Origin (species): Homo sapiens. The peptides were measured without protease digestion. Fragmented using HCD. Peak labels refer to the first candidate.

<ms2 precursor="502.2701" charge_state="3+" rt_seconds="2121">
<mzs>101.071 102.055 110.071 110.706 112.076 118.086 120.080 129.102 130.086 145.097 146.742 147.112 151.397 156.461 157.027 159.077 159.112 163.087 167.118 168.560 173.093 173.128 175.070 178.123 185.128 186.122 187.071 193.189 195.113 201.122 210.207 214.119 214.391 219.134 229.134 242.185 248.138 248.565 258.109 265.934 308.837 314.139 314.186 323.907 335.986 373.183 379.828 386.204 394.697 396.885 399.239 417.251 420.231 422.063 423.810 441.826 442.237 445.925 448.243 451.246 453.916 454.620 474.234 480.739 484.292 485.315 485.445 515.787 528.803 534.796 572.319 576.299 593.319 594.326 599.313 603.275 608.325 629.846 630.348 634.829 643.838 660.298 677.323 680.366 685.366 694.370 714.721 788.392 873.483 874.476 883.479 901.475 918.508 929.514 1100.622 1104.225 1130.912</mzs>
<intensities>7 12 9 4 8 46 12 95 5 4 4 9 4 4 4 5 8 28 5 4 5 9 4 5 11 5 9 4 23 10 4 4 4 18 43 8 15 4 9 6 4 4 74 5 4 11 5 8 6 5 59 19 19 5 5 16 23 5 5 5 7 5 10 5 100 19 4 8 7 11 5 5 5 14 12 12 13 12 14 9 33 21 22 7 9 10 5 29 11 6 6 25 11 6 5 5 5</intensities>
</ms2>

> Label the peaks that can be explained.
118.086  y1
219.134  y2
373.183  b3
603.275  b5
660.298  b6
788.392  b7
394.697  b7++
901.475  b8
451.246  b8++
608.325  b11++
643.838  b12++
694.370  b13++
201.122  y2-H2O
442.237  b8-H2O++
534.796  b10-H2O++
599.313  b11-H2O++
634.829  b12-H2O++
685.366  b13-H2O++
873.483  a8
258.109  internal GEA
386.204  internal KGEA
102.055  immonium E

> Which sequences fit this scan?
TDRETGKLKGEATV
Estimated confidence: very strong

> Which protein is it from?
RNA-binding protein FUS (FUS, P35637), residues 326 to 339.

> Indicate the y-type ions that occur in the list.
y1 and y2.

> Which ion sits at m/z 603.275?
m/z 603.275, ion b5, the first 5 residues (TDRET), charge 1+.